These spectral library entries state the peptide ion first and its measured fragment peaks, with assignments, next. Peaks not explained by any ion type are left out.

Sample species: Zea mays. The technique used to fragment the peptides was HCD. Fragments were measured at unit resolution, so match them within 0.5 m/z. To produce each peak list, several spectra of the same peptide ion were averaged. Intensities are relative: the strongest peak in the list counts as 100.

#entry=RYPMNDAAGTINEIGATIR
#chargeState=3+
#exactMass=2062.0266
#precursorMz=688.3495
136.11 ... 20% <imm(Y)>
175.15 ... 22% <y1>
288.25 ... 12% <y2>
320.31 ... 13% <b2>
389.36 ... 23% <y3 or a3>
460.45 ... 25% <y4 or b8^2>
517.45 ... 87% <y5>
518.40 ... 14% <y5 M+1>
530.42 ... 12% <b10-H2O^2 or b4-H2O>
539.43 ... 9% <b10^2>
548.37 ... 14% <b4>
572.97 ... 28% <y11^2>
630.55 ... 55% <y6>
631.59 ... 19% <y6 M+1>
662.46 ... 10% <b5>
717.44 ... 12% <b13^2>
758.54 ... 26% <y15^2>
759.54 ... 56% <y7>
760.52 ... 25% <y7 M+1>
777.47 ... 59% <b6>
778.46 ... 17% <b6 M+1>
848.48 ... 39% <b7>
849.47 ... 11% <b7 M+1>
856.53 ... 13% <y8-NH3>
873.61 ... 100% <y8>
874.62 ... 32% <y8 M+1>
888.85 ... 21% <b17^2>
891.55 ... 13% <a8>
919.50 ... 35% <b8>
920.49 ... 13% <b8 M+1>
976.51 ... 25% <b9>
986.68 ... 22% <y9>
1059.59 ... 43% <b10-H2O>
1060.58 ... 15% <b10-H2O M+1>
1077.56 ... 30% <b10>
1078.58 ... 11% <b10 M+1>
1144.71 ... 20% <y11>
1190.63 ... 9% <b11>
Confidence: high

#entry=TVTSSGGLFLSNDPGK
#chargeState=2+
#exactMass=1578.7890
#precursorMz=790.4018
147.13 ... 21% <y1>
173.18 ... 100% <a2>
204.19 ... 10% <y2>
283.29 ... 8% <y3-H2O>
301.25 ... 97% <y3>
302.24 ... 23% <b3>
416.37 ... 12% <y4>
458.30 ... 9% <b5-H2O>
530.35 ... 17% <y5>
617.37 ... 41% <y6>
618.55 ... 13% <y6 M+1>
730.47 ... 38% <y7>
731.52 ... 13% <y7 M+1>
781.71 ... 13% <precursor-H2O^2>
877.53 ... 44% <y8>
878.56 ... 12% <y8 M+1>
990.62 ... 12% <y9>
1047.62 ... 14% <y10>
1104.66 ... 29% <y11>
1105.75 ... 19% <y11 M+1>
1191.68 ... 24% <y12>
1192.66 ... 11% <y12 M+1>
1278.68 ... 15% <y13>
1379.80 ... 26% <y14>
1380.81 ... 13% <y14 M+1>
Confidence: high

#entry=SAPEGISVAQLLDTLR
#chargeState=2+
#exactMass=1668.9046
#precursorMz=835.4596
288.16 ... 5% <y2>
371.14 ... 3% <y3-H2O>
389.19 ... 24% <y3>
414.21 ... 3% <a5>
555.20 ... 8% <b6>
723.31 ... 3% <b8-H2O>
730.44 ... 15% <y6>
929.50 ... 60% <y8>
930.50 ... 18% <y8 M+1>
1028.59 ... 26% <y9>
1029.55 ... 10% <y9 M+1>
1115.61 ... 100% <y10>
1116.61 ... 38% <y10 M+1>
1228.67 ... 11% <y11>
1285.72 ... 36% <y12>
1286.70 ... 16% <y12 M+1>
1414.78 ... 12% <y13>
1415.75 ... 6% <y13 M+1>
1511.86 ... 5% <y14>
Confidence: high